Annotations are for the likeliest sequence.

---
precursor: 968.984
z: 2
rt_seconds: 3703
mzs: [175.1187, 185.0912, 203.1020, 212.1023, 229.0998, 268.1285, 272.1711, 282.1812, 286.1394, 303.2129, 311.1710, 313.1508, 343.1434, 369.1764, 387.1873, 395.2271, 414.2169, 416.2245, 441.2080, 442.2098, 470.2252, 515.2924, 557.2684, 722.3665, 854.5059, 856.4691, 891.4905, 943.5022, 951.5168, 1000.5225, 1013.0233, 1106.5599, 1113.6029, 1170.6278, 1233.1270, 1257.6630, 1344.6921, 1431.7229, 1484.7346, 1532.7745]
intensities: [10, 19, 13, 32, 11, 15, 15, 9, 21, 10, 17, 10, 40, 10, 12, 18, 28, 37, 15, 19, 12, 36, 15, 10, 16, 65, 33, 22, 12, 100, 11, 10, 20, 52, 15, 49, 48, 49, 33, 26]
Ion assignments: y1 +R = 175.1187, y2 +P = 272.1711, y4 +GS = 416.2245, y5 +V = 515.2924, y8 +PMI = 856.4691, y9 +S = 943.5022, y10 +G = 1000.5225, y11 +L = 1113.6029, y12 +G = 1170.6278, y13 +S = 1257.6630, y14 +S = 1344.6921, y15 +S = 1431.7229, y16 +T = 1532.7745, b2 +TT = 203.1020, b2-H2O = 185.0912, b3-H2O = 286.1394, b4-H2O = 387.1873, internal PM = 229.0998
Interpretation: TTTTTSSSGLGSPMIVGSPR, very high
Calculated monoisotopic mass: 1935.9572 Da
Share of listed intensity explained: 61%
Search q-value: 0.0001

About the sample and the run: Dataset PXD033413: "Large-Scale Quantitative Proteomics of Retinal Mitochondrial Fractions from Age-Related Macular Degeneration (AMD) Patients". Sample source (organism): Homo sapiens. Protein digestion was performed with trypsin. The peptides were measured on Orbitrap Fusion Lumos.